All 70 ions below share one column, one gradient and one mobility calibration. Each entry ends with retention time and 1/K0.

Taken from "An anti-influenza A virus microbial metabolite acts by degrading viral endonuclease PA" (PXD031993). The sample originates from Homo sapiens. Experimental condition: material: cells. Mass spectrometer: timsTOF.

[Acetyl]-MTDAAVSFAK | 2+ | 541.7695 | 53.1 min | 0.918
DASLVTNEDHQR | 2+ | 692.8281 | 10.7 min | 1.006
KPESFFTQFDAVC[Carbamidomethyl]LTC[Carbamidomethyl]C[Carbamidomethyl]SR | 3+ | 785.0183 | 64.8 min | 0.920
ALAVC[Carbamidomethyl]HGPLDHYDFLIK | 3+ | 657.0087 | 56.6 min | 0.873
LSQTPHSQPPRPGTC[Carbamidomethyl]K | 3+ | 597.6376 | 7.2 min | 0.894
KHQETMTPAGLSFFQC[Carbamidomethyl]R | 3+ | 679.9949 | 46.2 min | 0.872
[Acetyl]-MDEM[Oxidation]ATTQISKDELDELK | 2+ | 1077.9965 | 55.1 min | 1.199
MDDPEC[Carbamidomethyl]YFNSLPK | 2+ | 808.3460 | 59.0 min | 1.062
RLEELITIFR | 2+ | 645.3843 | 63.7 min | 0.971
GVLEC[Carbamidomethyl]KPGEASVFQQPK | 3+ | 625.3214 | 33.8 min | 0.917
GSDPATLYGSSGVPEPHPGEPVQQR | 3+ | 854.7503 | 36.3 min | 0.977
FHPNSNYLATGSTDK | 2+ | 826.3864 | 20.1 min | 1.078
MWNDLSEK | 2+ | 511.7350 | 27.0 min | 0.860
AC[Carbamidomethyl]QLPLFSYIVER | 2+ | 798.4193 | 80.3 min | 1.062
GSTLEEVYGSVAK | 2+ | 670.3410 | 43.5 min | 0.977
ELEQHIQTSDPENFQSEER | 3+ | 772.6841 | 27.2 min | 0.910
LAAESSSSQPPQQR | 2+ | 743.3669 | 7.9 min | 0.996
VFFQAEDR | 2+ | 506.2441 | 29.4 min | 0.841
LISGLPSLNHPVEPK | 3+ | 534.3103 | 44.4 min | 0.872
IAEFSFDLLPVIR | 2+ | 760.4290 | 86.7 min | 1.029
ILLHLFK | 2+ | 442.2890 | 47.8 min | 0.845
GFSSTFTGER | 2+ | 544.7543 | 26.0 min | 0.856
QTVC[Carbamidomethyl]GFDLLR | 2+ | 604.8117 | 55.0 min | 0.927
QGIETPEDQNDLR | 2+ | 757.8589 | 22.9 min | 1.018
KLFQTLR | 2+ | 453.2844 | 21.1 min | 0.838
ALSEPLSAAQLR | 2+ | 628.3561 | 40.5 min | 0.952
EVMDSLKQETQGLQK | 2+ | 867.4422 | 34.2 min | 1.138
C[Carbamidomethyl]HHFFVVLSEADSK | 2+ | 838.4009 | 37.4 min | 1.089
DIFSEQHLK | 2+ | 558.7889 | 28.5 min | 0.908
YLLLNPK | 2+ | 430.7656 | 39.5 min | 0.841
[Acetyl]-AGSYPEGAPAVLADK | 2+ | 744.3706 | 50.3 min | 1.032
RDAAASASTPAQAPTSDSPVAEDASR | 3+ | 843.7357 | 19.5 min | 0.984
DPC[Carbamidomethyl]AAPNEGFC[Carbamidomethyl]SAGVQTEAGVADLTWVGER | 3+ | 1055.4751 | 72.2 min | 1.071
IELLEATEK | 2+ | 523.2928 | 36.8 min | 0.870
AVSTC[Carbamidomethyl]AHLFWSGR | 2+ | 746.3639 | 39.7 min | 1.057
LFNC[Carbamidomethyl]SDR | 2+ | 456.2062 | 14.0 min | 0.821
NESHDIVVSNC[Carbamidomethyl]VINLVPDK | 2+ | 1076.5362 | 55.4 min | 1.228
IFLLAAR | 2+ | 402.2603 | 50.4 min | 0.775
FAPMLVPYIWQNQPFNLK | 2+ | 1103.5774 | 88.1 min | 1.246
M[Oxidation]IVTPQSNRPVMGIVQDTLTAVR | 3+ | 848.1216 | 67.0 min | 0.994
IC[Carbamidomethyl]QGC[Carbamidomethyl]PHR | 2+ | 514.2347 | 6.6 min | 0.849
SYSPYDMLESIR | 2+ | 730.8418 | 67.8 min | 1.013
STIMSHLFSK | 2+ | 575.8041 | 40.2 min | 0.907
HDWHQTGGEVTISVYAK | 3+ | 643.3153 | 32.1 min | 0.940
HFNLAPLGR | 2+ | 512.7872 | 34.5 min | 0.883
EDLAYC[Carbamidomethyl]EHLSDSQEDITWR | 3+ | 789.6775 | 46.7 min | 0.934
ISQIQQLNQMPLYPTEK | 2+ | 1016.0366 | 56.9 min | 1.209
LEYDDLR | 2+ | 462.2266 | 26.2 min | 0.811
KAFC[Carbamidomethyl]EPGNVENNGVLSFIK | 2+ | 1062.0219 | 61.0 min | 1.208
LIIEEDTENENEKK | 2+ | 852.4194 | 18.3 min | 1.143
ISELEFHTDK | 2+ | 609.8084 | 24.8 min | 0.947
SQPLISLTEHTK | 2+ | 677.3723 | 31.9 min | 1.020
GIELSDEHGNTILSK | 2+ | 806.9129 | 33.5 min | 1.097
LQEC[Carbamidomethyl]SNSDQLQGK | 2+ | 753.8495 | 9.9 min | 1.014
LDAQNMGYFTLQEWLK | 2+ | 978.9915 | 84.5 min | 1.162
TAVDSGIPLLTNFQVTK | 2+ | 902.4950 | 76.1 min | 1.121
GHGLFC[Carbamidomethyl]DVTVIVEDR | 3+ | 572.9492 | 61.4 min | 0.826
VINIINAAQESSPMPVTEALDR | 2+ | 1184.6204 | 73.2 min | 1.299
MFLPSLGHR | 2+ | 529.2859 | 42.0 min | 0.893
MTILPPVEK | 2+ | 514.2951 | 43.9 min | 0.852
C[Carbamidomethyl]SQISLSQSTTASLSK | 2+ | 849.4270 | 31.9 min | 1.113
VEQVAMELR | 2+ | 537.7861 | 30.9 min | 0.877
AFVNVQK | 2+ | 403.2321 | 17.2 min | 0.768
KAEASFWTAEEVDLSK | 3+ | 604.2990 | 49.4 min | 0.880
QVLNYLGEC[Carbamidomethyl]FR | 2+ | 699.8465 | 54.8 min | 0.997
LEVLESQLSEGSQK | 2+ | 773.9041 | 37.4 min | 1.047
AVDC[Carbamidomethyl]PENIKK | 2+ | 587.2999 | 7.9 min | 0.899
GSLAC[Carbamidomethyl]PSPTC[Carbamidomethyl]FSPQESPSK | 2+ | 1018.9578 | 36.2 min | 1.153
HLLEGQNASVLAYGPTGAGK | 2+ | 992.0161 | 40.0 min | 1.192
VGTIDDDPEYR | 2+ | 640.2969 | 20.9 min | 0.937